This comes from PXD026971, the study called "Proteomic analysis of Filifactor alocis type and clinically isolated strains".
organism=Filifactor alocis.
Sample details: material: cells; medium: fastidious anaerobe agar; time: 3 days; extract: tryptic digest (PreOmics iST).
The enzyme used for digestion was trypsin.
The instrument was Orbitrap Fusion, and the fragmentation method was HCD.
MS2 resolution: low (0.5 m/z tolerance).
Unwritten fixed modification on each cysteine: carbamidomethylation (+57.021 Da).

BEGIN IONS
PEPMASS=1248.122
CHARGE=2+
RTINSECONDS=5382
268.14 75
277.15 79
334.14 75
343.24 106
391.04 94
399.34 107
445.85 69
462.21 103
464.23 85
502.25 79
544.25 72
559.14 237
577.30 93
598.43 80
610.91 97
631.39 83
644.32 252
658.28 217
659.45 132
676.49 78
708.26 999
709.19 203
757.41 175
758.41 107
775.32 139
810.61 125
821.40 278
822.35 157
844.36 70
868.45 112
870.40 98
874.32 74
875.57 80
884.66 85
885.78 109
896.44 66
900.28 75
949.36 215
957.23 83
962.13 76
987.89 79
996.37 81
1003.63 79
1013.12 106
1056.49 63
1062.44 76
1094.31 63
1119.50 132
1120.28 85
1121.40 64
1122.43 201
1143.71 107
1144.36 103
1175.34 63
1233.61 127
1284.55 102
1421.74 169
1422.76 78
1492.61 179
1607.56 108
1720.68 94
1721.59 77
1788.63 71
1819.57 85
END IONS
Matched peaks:
m/z 464.23: y4
m/z 708.26: y6
m/z 821.40: y7
m/z 949.36: y8
m/z 1062.44: y9
m/z 1119.50: y10
m/z 1233.61: y11
m/z 1421.74: y13
m/z 1492.61: y14
m/z 1607.56: y15
m/z 1720.68: y16
m/z 277.15: b2
m/z 334.14: b3
m/z 391.04: b4
m/z 577.30: b6
m/z 676.49: b7
m/z 775.32: b8
m/z 559.14: b6-H2O
m/z 658.28: b7-H2O
m/z 757.41: b8-H2O
m/z 870.40: b9-H2O
m/z 1056.49: b11-H2O
m/z 462.21: a5
m/z 709.19: y6 iso1
m/z 758.41: b8-H2O iso1
m/z 822.35: y7 iso1
m/z 1422.76: y13 iso1
m/z 1721.59: y16 iso1
Best hit: FEGGVSVVLDASTNGIQLPM[+15.9949]ETSK, 99%
PTMs: oxidation on M20
Molecular formula: C107H175N27O39S
Calculated monoisotopic mass: 2494.2261 Da
Explained intensity: 57%
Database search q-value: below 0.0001
Residues whose order the peaks leave open: F1-E2, V5-S6, S12-T13, P19-M20, E21-K24